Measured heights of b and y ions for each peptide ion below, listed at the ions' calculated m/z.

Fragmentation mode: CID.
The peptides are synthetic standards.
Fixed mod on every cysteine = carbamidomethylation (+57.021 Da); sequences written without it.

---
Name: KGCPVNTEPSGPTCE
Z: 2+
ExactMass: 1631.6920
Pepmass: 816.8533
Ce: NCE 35
mzs: [747.298,886.409,1070.494,743.327,1127.515,563.213,757.366,506.192,1325.615,1091.431,876.340,542.276,1287.552,977.388,656.318,308.091,346.154,983.461,564.261,650.245,663.311,1447.583,409.139,612.788,1224.568,443.207,1504.604,1190.499,1485.646,492.234,535.750]
intensities: [100,99,17,16,14,13,10,10,9,9,8,8,8,6,5,4,3,3,2,2,2,1,1,1,1,1,1,1,1,1,1]
label: ["y7","b8","b10","b14^2+","b11","y5","b7","y4","b13","y10","y8","b5","y12","y9","b6","y2","b3","b9","b11^2+","y6","b13^2+","y13","y3","b12^2+","b12","b4","y14","y11","b14","b9^2+","b10^2+"]

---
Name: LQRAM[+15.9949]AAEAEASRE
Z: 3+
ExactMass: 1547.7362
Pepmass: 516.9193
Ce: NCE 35
mzs: [462.231,444.224,591.273,701.349,479.742,662.310,544.264,391.194,791.353,379.703,579.782,758.398,887.440,654.304,331.659,304.162,623.298,344.184,687.361,616.324,958.477,718.333,308.665,398.251,396.180,242.150,469.288,862.390,540.735,431.699,296.140,467.217,933.427,148.060,576.253,231.619,199.629,1087.520,196.100,235.148]
intensities: [100,82,80,71,69,67,57,47,45,44,35,18,17,15,14,12,9,9,9,7,6,5,5,4,4,4,3,3,2,2,2,2,2,1,1,1,1,1,1,1]
label: ["y4","b8^2+","y5","b13^2+","b9^2+","y6","b10^2+","y3","y7","b7^2+","b11^2+","b7","b8","y12^2+","y6^2+","y2","b12^2+","b6^2+","b6","b5","b9","y13^2+","b5^2+","b3","y7^2+","b2","b4","y8","y10^2+","y8^2+","y5^2+","y9^2+","y9","y1","y11^2+","y4^2+","b3^2+","b10","y3^2+","b4^2+"]

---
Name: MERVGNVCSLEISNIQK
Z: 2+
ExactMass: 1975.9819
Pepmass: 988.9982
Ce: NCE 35
mzs: [1388.666,1275.582,1702.825,858.957,786.393,1146.539,946.423,589.330,702.414,944.541,1589.741,831.457,1191.604,851.916,1475.698,1031.573,915.945,638.295,795.374,923.478,1830.884,417.191,687.324,738.353,1033.455,694.837,502.298,516.260,516.290,1560.805,1290.672,388.255,1404.715,1461.737,517.231,573.281,731.372,1716.906,275.171,596.306]
intensities: [100,90,64,52,50,44,44,43,42,41,35,30,28,27,24,21,18,17,14,14,13,13,12,11,11,11,11,10,10,10,9,8,6,6,5,4,3,2,1,1]
label: ["b12","b11","b15","y15^2+","b7","b10","b8","y5","y6","y8","b14","y7","y10","b15^2+","b13","y9","b16^2+","b11^2+","b14^2+","y16^2+","b16","b3","b6","b13^2+","b9","b12^2+","y4","b4","y9^2+","y14","y11","y3","y12","y13","b9^2+","b5","y13^2+","y15","y2","y10^2+"]

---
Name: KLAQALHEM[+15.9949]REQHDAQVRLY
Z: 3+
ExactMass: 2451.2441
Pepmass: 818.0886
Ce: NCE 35
mzs: [749.430,852.418,1106.040,914.431,970.973,1006.492,1162.582,781.381,1070.521,891.505,1038.540,864.457,726.375,707.863,1001.500,1001.516,762.462,625.403,794.904,845.902,1129.575,678.393,662.346,1079.550,951.966,550.335,887.936,512.319,501.262,313.205,313.223,1258.617,451.266,295.165,1136.092,441.282,629.812,565.291,1194.641,381.735,1451.742,242.186,519.774,1323.684,446.256,339.700,1561.754,1588.801,375.219]
intensities: [100,49,41,36,27,27,20,20,17,15,14,13,12,11,11,11,10,8,8,8,6,6,5,4,3,3,3,3,3,3,3,3,2,2,2,1,1,1,1,1,1,1,1,1,1,1,1,1,1]
label: ["y6","b14^2+","y18^2+","y14^2+","y15^2+","y16^2+","y19^2+","y12^2+","y17^2+","b8","b9","y7","b12^2+","y11^2+","b17^2+","y8","b7","b6","b13^2+","y13^2+","y9","y5","b11^2+","b18^2+","b16^2+","y4","b15^2+","b5","y8^2+","b6^2+","b3","y10","y3","y2","b19^2+","b4","y10^2+","y9^2+","b10","b7^2+","b12","b2","b9^2+","b11","b8^2+","y5^2+","y12","b13","y6^2+"]

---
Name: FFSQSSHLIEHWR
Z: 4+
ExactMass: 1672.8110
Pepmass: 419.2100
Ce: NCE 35
mzs: [460.565,510.235,582.799,295.144,646.828,495.767,539.283,690.344,498.257,361.198,427.238,330.847,388.868,411.182,627.300,431.555,249.632,370.696,181.103,740.384,175.119,359.858,314.154,524.267,500.574,853.468,657.317,285.161,597.267,821.358,990.527,684.299,750.357,247.466,763.879,934.442,1077.559,1047.526]
intensities: [100,32,21,8,3,3,2,2,2,2,1,1,1,1,1,1,1,1,1,1,1,1,1,1,1,1,1,1,1,1,1,1,1,1,1,1,1,1]
label: ["y11^3+","b4","y9^2+","b2","y10^2+","y7^2+","y8^2+","y11^2+","y3","y2","y6^2+","y7^3+","y9^3+","b7^2+","y4","y10^3+","y3^2+","y5^2+","y2^2+","y5","y1","y8^3+","y4^2+","b9^2+","b12^3+","y6","b11^2+","y6^3+","b5","b7","y7","b6","b12^2+","y5^3+","y12^2+","b8","y8","b9"]